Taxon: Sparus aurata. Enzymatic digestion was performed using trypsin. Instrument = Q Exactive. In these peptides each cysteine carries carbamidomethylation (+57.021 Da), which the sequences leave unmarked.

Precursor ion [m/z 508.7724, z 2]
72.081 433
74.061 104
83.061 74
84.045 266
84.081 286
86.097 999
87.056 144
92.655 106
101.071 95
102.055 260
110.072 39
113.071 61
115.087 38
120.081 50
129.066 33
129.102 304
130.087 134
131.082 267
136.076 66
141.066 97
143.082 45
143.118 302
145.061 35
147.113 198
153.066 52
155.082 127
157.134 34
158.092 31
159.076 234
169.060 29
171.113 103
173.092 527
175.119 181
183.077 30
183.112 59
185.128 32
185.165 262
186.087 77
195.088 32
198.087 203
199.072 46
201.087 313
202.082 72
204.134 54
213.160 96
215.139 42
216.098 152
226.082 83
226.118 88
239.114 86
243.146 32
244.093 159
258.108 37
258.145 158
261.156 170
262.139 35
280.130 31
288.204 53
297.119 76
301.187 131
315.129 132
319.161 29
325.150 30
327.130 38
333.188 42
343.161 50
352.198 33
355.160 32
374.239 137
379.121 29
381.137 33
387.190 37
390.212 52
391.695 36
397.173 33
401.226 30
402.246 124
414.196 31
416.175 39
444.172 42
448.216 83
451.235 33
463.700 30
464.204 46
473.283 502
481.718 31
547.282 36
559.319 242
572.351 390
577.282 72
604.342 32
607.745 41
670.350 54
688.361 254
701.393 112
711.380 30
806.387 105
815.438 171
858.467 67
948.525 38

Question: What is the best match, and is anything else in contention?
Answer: ASGLEGQLNK (99%)

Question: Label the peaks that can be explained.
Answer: 84.045 [Imm-E-H2O], 84.081 [Imm-K-NH3], 86.097 [Imm-L/I], 87.056 [Imm-N], 101.071 [Imm-Q], 102.055 [Imm-E], 129.102 [y1-H2O], 130.087 [y1-NH3], 131.082 [a2], 141.066 [b2-H2O], 147.113 [y1], 159.076 [b2], 198.087 [b3-H2O], 216.098 [b3], 243.146 [y2-H2O], 258.145 [SGL internal], 261.156 [y2], 297.119 [EGQ-H2O internal], 315.129 [EGQ internal], 374.239 [y3], 387.190 [SGLE internal], 401.226 [y7++], 559.319 [y5], 670.350 [y6-H2O], 688.361 [y6], 858.467 [y8]

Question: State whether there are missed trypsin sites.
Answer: Missed sites: 0.

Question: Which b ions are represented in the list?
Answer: b2 and b3.

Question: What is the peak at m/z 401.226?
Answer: m/z 401.226 represents y7++, namely the last 7 residues (LEGQLNK), charge 2+.